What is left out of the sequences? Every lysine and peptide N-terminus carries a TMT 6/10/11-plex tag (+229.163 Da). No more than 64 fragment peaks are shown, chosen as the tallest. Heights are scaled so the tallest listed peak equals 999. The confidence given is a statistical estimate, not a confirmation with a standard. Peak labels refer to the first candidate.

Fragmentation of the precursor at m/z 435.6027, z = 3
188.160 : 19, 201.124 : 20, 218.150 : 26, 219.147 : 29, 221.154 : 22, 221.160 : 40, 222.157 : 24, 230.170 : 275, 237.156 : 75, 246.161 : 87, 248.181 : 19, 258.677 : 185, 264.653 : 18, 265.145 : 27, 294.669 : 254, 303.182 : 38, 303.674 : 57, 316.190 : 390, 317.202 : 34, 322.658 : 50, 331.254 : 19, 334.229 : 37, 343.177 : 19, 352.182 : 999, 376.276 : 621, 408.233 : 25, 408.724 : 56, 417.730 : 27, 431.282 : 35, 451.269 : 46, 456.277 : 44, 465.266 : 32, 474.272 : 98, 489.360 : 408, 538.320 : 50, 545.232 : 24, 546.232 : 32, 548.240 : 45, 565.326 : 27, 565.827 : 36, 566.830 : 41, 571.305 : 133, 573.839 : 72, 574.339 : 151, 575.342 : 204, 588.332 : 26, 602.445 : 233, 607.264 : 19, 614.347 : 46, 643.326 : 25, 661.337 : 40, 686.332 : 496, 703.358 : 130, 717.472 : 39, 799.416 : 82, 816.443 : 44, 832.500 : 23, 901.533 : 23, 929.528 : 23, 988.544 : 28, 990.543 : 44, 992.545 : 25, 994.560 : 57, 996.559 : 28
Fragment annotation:
b4++ 352.182
y1 376.276
b4-NH3 686.332
y2 489.360
tag ion 230.170
b3++ 294.669
y3 602.445
b3-NH3 571.305
b4 703.358
b5-NH3 799.416
b2++ 237.156
b5++ 408.724
b2-NH3 456.277
b5 816.443
y4 717.472
b1 317.202
b6++ 465.266
b3 588.332
a6 901.533
y5 832.500
b6 929.528
b4-H2O++ 343.177
Best candidate: SRDDIIK (prob. 50%); or SRDDLLK (prob. 50%)

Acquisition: Sample organism: Drosophila melanogaster. The sample: run type: fraction series; strain: w1118; material: thorax (skeletal muscle), male; mixed conditions: age 1 week and 8 weeks; fraction: 11. Digestion of the proteins employed trypsin. MS2 spectra: HCD, acquired on Orbitrap Fusion.